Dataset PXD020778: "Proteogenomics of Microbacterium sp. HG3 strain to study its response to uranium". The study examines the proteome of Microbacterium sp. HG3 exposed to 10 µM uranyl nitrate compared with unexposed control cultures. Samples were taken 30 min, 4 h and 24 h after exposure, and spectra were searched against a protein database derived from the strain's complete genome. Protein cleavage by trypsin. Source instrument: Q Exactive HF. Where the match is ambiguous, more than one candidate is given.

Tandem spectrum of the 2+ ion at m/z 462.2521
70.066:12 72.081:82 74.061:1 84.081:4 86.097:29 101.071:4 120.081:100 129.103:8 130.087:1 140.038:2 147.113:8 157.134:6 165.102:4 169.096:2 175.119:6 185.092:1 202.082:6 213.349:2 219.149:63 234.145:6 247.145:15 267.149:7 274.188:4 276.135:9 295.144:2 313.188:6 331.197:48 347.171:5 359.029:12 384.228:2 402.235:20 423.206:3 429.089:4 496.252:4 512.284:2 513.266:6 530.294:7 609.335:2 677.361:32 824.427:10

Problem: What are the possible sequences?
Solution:
* VFFQAPSK | 99%

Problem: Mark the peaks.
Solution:
  147.113 y1
  234.145 y2
  331.197 y3
  402.235 y4
  530.294 y5
  677.361 y6
  824.427 y7
  247.145 b2
  129.103 y1-H2O
  130.087 y1-NH3
  313.188 y3-H2O
  384.228 y4-H2O
  512.284 y5-H2O
  513.266 y5-NH3
  219.149 a2
  169.096 AP internal
  185.092 PS internal
  267.149 FF-CO internal
  276.135 FQ internal
  295.144 FF internal
  347.171 FQA internal
  70.066 Imm-P
  72.081 Imm-V
  84.081 Imm-K-NH3
  101.071 Imm-Q
  120.081 Imm-F

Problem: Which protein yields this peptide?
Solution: Oligoribonuclease (orn, A0ACD4B1E9, Microbacterium maritypicum), residues 150 to 157.

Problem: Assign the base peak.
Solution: The peak at m/z 120.081 comes from Imm-F, that is, the immonium ion of phenylalanine.

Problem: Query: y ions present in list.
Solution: y1, y2, y3, y4, y5, y6 and y7.

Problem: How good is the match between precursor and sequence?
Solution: Error in ppm: -1.7 (calculated m/z 462.2529).